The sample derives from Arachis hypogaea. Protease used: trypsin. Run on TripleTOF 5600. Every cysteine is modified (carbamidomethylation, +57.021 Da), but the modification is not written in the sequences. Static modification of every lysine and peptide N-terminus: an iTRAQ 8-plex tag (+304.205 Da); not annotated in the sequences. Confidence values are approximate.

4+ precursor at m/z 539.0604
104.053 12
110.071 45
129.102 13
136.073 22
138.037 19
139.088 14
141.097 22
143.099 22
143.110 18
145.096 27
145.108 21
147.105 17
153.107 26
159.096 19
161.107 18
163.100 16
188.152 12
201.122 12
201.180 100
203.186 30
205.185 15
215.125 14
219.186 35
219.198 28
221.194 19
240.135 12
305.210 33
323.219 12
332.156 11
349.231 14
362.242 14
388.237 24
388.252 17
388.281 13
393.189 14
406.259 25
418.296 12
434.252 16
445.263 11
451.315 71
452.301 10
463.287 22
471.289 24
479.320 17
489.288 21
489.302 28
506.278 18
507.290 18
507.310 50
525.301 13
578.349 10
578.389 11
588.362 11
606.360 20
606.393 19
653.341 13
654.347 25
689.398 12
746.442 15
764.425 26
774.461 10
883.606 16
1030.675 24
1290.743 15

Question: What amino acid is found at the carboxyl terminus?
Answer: K, that is, lysine.

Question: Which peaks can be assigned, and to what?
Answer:
ion	m/z
y1 +K	451.315
y2 +K	883.606
y3 +F	1030.675
y5 +EM	1290.743
y8++ +TGV	774.461
b1 +T	406.259
b2 +T	507.310
b2-H2O	489.302
b3-H2O	588.362
b4-H2O	689.398
b5-H2O	746.442
a2	479.320
a3	578.389
M immonium	104.053
intact tag	305.210

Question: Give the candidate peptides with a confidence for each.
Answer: TTVTGVEMFKK (confidence 99%)

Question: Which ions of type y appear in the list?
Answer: y1, y2, y3, y5 and y8.

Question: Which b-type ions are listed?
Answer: b1 and b2.

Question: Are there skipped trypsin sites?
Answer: Total missed: 1 (after K10).